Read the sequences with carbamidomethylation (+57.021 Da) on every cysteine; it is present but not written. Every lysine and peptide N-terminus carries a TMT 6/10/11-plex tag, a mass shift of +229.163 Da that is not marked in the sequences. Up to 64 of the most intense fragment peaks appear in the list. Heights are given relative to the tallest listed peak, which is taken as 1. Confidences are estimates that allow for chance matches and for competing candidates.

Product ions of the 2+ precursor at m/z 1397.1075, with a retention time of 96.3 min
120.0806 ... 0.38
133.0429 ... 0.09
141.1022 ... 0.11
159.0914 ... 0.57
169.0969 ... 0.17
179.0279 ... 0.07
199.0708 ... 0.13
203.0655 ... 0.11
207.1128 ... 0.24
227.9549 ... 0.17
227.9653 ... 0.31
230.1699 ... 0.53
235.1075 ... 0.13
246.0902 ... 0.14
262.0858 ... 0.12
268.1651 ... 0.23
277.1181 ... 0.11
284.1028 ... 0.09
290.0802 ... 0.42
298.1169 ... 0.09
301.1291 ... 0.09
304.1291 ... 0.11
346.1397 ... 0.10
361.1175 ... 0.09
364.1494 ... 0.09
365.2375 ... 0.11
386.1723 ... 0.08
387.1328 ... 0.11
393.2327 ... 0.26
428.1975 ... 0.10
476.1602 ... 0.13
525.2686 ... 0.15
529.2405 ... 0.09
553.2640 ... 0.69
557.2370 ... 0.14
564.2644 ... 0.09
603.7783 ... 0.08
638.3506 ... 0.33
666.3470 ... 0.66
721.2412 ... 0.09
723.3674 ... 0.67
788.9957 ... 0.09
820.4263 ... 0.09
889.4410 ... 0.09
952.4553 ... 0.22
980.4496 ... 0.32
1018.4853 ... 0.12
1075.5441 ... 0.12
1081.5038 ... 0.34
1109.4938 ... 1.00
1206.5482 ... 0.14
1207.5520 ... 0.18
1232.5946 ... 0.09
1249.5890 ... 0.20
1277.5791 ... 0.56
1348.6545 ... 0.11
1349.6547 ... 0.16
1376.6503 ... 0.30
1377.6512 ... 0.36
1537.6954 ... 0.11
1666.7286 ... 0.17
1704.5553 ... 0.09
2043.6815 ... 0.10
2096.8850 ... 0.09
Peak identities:
1109.49 → b7
553.26 → b2
723.37 → b4
666.35 → b3
159.09 → Imm-W
1277.58 → b9
230.17 → tag ion
290.08 → CE internal
120.08 → Imm-F
1377.65 → b10 isotope
1081.50 → a7
638.35 → a3
980.45 → b6
1376.65 → b10
393.23 → b1
207.11 → SF-28 internal
268.17 → LGP internal
952.46 → a6
1249.59 → a9
1207.55 → b8 isotope
169.10 → PA internal
1349.65 → a10 isotope
525.27 → a2
246.09 → NM internal
1206.55 → b8
557.24 → PAVCE internal
476.16 → CEW internal
235.11 → SF internal
262.09 → CE-28 internal
203.07 → DS internal
1348.65 → a10
387.13 → PCE internal
141.10 → PA-28 internal
365.24 → a1
277.12 → FE internal
346.14 → SFE-18 internal
428.20 → CLGP internal
361.12 → NMD internal
364.15 → SFE internal
820.43 → b5
2096.89 → b15
301.13 → WN internal
133.04 → Imm-C(cam)
564.26 → y5-18
ID: YCLGPCEPAVCEWNMDSFESL (0.90)
Theoretical neutral mass: 2792.1793 Da; Mass error: +7.6 ppm; Explained intensity: 83%; Measured neutral mass: 2792.200 Da; Order taken from the database: C11-M15, D16-L21

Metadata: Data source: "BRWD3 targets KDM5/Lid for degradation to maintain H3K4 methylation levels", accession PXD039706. Sample origin: Drosophila melanogaster. Conditions of this sample: material: embryos; time: 18-24 h after egg laying; extract: anti-HA immunoprecipitation; mixed conditions: BRWD3-HA IP and Oregon-R control IP, 3 replicates each. The sample was digested using trypsin. Tandem mass spectra were obtained on Orbitrap Fusion by means of HCD fragmentation.